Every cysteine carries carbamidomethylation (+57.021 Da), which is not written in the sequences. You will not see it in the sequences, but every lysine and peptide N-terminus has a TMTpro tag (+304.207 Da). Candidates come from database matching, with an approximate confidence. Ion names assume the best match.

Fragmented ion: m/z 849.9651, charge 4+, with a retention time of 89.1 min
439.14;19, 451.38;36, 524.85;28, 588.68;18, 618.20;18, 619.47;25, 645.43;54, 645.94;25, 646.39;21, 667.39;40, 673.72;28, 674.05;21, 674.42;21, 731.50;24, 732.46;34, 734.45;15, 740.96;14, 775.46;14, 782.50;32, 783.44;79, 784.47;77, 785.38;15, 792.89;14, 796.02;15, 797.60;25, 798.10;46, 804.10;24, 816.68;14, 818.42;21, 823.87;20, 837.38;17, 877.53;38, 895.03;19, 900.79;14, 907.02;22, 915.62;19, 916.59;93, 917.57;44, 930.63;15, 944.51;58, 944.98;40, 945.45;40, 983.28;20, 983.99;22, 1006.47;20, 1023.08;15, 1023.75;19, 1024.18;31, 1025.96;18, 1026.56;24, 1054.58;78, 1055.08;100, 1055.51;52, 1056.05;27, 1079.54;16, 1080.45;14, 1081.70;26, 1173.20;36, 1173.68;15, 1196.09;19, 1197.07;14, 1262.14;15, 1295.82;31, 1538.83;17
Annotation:
m/z 451.38: y1
m/z 667.39: y9++
m/z 796.02: y12++
m/z 944.51: y15++
m/z 1025.96: y16++
m/z 1054.58: y17++
m/z 775.46: b5
m/z 983.28: b16++
m/z 895.03: b14-H2O++
m/z 930.63: b15-H2O++
m/z 1023.75: b17-H2O++
Peptide: NVASVCLQIGYPTVASVPHSIIN[Deamidated]GYK
Certainty: medium, 75%
Other possibilities: none in contention
Neutral mass: 3395.831 Da

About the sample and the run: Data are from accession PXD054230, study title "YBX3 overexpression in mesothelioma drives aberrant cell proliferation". Material from Homo sapiens was analysed. The study examines changes in RNA-binding proteins in malignant pleural mesothelioma using orthogonal organic phase separation (OOPS). Interfaces (RNA-bound proteins) and inputs (total proteome) of three patient-derived mesothelioma cell lines and healthy primary control cells grown under standard conditions were TMT-multiplexed and analysed, with each deposited result covering all cell lines. Digest: trypsin. Mass spectrometer: Orbitrap Fusion Lumos. Fragmentation method: CID. MS2 resolution: low (0.5 m/z tolerance).